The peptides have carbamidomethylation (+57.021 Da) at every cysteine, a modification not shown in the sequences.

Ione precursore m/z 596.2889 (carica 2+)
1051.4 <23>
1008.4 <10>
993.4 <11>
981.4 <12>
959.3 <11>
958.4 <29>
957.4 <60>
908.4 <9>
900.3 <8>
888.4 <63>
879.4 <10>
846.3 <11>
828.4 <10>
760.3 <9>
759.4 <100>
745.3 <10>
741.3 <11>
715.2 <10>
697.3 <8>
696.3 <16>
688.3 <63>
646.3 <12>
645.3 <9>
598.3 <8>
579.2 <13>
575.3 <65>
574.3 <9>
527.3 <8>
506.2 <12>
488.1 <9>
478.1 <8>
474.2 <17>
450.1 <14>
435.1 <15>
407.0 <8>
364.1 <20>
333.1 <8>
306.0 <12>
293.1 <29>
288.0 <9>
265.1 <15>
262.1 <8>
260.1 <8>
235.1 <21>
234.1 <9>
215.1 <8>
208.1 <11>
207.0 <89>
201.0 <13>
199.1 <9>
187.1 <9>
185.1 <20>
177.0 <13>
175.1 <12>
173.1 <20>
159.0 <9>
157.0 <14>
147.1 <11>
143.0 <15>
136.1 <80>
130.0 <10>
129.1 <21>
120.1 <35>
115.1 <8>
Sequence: SFGGFVFSESK
Probability: 99%
Modifications: none
Formula: C56H78N12O17
Monoisotopic mass: 1190.5608 Da
Mass error: +2.1 ppm
Intensity explained: 24%
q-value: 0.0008
From protein: Heme-binding protein 2-like (A0A913Y354)
Location: 146-156
Precursor neutral mass: 1190.563 Da
Order taken from the database: S1-F2, G4-F5, V6-F7, S8-E9
Explained peaks: 120.1 imm(F), 129.1 y1-H2O, 147.1 y1, 207.0 a2, 234.1 y2, 235.1 b2, 450.1 y4, 478.1 b5-H2O, 696.3 y6, 697.3 y6 M+1, 900.3 y8, 957.4 y9

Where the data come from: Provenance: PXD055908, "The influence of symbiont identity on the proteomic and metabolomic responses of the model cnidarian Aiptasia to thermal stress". Derived from Exaiptasia diaphana. Conditions of this sample: material: host tissue fraction (symbionts removed). Proteolysis: trypsin. Instrument: Orbitrap Fusion Lumos, HCD. Fragment masses are of low resolution, good to about 0.5 m/z.